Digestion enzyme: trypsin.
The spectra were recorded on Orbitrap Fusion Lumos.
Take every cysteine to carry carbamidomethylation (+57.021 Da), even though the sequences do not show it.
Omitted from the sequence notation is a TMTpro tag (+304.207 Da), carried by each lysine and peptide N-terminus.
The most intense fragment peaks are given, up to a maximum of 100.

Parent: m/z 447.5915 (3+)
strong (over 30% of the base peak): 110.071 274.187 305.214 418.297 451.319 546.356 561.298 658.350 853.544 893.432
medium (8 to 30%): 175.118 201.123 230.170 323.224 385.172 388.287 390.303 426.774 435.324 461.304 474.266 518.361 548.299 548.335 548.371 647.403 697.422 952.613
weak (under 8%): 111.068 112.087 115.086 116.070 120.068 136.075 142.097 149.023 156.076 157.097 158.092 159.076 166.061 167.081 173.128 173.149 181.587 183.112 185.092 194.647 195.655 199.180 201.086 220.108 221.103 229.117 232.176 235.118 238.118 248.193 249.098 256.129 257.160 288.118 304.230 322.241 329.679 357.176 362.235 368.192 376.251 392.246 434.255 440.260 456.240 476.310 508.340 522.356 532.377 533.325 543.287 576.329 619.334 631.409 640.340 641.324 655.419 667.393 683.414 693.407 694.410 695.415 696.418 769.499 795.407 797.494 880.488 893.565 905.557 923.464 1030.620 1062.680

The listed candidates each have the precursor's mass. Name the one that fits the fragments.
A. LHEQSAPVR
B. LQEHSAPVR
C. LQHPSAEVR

Candidate C.

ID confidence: 99%
Fragment matches:
ion	m/z
y1	175.118
y2	274.187
y4	474.266
y5	561.298
y6	658.350
y6++	329.679
y7	795.407
y8	923.464
b1	418.297
b2	546.356
b3	683.414
b5++	434.255
y1-NH3	158.092
y2-NH3	257.160
y5-H2O	543.287
y6-H2O	640.340
y6-NH3	641.324
a1	390.303
a2	518.361
a3	655.419
PS-CO internal	157.097
SA internal	159.076
PS-H2O internal	167.081
PS internal	185.092
AE internal	201.086
EV-CO internal	201.123
EV internal	229.117
HP internal	235.118
PSA-H2O internal	238.118
PSA internal	256.129
SAE internal	288.118
PSAE internal	385.172
imm(H)	110.071
imm(R-NH3)	112.087
whole tag	305.214